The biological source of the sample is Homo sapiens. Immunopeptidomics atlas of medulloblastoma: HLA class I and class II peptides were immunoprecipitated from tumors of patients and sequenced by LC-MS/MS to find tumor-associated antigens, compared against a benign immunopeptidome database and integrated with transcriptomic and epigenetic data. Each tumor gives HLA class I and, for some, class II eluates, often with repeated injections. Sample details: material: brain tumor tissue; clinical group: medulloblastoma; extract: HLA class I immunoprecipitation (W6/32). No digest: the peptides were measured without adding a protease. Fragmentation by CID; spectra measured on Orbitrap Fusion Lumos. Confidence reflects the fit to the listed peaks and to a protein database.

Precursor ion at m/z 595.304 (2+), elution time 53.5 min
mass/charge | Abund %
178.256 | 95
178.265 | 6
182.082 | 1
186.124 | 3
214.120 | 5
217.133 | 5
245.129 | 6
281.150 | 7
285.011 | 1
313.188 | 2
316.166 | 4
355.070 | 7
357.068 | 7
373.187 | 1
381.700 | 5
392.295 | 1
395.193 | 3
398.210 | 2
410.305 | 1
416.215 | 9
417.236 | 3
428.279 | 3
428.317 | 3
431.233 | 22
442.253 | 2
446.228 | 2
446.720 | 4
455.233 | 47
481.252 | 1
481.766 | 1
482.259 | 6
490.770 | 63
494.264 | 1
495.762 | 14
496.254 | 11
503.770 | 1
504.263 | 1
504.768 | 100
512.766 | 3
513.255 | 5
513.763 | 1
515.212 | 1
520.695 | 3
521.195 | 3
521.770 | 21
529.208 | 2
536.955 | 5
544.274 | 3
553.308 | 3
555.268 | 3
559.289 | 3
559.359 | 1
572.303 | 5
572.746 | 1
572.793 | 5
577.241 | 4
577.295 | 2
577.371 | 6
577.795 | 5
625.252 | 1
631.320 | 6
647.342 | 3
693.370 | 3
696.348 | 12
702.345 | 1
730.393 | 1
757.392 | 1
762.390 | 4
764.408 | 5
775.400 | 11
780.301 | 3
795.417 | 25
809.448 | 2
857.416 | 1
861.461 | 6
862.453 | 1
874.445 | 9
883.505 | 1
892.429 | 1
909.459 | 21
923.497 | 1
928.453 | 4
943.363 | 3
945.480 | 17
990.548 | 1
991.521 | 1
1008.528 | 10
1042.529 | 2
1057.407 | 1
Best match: FPAGSVHVNVY
Estimated confidence: 99%
Could also be: -
Modified residues: none
Share of listed intensity explained: 51%
Bonds covered: 10 of 10
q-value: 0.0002
Protein: B-cell scaffold protein with ankyrin repeats (BANK1, Q8NDB2)
Taxon: Homo sapiens
Measured neutral mass: 1188.593 Da
Order not fixed by the main ion series: none
Assignments:
m/z 182.082: y1 +Y
m/z 281.150: y2 +V
m/z 395.193: y3 +N
m/z 494.264: y4 +V
m/z 631.320: y5 +H
m/z 730.393: y6 +V
m/z 874.445: y8 +GS
m/z 945.480: y9 +A
m/z 1042.529: y10 +P
m/z 521.770: y10^2
m/z 245.129: b2 +FP
m/z 316.166: b3 +A
m/z 373.187: b4 +G
m/z 559.289: b6 +SV
m/z 696.348: b7 +H
m/z 795.417: b8 +V
m/z 398.210: b8^2
m/z 909.459: b9 +N
m/z 455.233: b9^2
m/z 1008.528: b10 +V
m/z 504.768: b10^2
m/z 857.416: y8-17
m/z 928.453: y9-17
m/z 512.766: y10-18^2
m/z 513.255: y10-17^2
m/z 892.429: b9-17
m/z 446.228: b9-18^2
m/z 446.720: b9-17^2
m/z 495.762: b10-18^2
m/z 496.254: b10-17^2
m/z 217.133: a2
m/z 186.124: internal-VN-28
m/z 214.120: internal-VN
m/z 313.188: internal-VNV